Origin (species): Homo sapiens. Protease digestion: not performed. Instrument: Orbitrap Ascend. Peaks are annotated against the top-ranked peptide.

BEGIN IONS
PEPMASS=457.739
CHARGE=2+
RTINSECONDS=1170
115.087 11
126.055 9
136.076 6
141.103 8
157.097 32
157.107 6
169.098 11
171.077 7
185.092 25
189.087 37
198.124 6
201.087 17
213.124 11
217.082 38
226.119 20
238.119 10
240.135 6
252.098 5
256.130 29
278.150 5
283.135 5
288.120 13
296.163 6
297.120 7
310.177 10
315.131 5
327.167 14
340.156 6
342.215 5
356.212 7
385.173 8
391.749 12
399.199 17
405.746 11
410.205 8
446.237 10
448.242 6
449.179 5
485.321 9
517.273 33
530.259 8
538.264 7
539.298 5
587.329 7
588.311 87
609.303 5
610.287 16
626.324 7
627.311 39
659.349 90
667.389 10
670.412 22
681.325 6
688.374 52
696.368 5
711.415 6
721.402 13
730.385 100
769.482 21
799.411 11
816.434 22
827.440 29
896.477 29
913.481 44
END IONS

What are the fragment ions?
141.103 internal PA-CO; 157.097 a(2); 169.098 internal PA; 185.092 b(2); 201.087 y(2)-H2O; 238.119 b(3)-H2O; 240.135 internal PAA; 256.130 b(3); 327.167 b(4); 446.237 y(4); 517.273 y(5); 588.311 y(6); 659.349 y(7); 730.385 y(8); 827.440 y(9)

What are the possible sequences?
SPAAAAAREA
Probability correct: 99%
Probable second peptide in the scan: SEAPPTNQA, 2+, precursor 457.72. Ions: 217.082 b(2); 288.120 b(3); 385.173 b(4); 530.259 y(5); 627.311 y(6)